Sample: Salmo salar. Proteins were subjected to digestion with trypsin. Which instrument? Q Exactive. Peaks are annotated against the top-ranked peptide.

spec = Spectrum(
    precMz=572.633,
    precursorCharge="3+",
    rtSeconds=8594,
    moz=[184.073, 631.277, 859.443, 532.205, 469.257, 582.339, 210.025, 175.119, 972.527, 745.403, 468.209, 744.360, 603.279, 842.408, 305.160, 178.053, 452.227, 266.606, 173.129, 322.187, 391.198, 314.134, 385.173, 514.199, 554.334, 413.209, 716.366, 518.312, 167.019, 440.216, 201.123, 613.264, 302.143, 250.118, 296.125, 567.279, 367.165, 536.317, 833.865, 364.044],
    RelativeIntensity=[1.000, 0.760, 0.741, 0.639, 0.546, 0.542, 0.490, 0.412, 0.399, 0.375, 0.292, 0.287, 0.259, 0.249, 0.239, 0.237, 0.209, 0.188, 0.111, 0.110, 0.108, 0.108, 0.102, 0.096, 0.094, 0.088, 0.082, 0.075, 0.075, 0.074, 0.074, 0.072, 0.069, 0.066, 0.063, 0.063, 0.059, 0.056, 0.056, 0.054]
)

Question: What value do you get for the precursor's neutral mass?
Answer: 1714.877 Da; that is (m/z − 1.00728) times 3.

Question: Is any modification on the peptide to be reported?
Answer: Modified: yes (oxidation on M5).

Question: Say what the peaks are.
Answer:
* 175.119 = y1
* 296.125 = b3-H2O
* 305.160 = y2-NH3
* 314.134 = b3
* 322.187 = y2
* 367.165 = b4-H2O
* 385.173 = b4
* 391.198 = int. INY
* 452.227 = y3-NH3
* 468.209 = b5-CH4SO
* 469.257 = y3
* 514.199 = b5-H2O
* 532.205 = b5
* 567.279 = b6-CH4SO
* 582.339 = y4
* 603.279 = a6
* 613.264 = b6-H2O
* 631.277 = b6
* 716.366 = a7
* 744.360 = b7
* 745.403 = y5
* 842.408 = y6-NH3
* 859.443 = y6
* 972.527 = y7

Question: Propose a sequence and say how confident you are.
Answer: PDTAM(ox)VLINYIFFR (high)

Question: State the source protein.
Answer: Alpha-1-antitrypsin homolog (LOC106608112, A0A1S3SAE4), residues 210 to 223.

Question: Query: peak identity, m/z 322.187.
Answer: The peak at m/z 322.187 is y2: the last 2 residues (FR), charge 1+.

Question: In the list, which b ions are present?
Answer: b3, b4, b5, b6 and b7.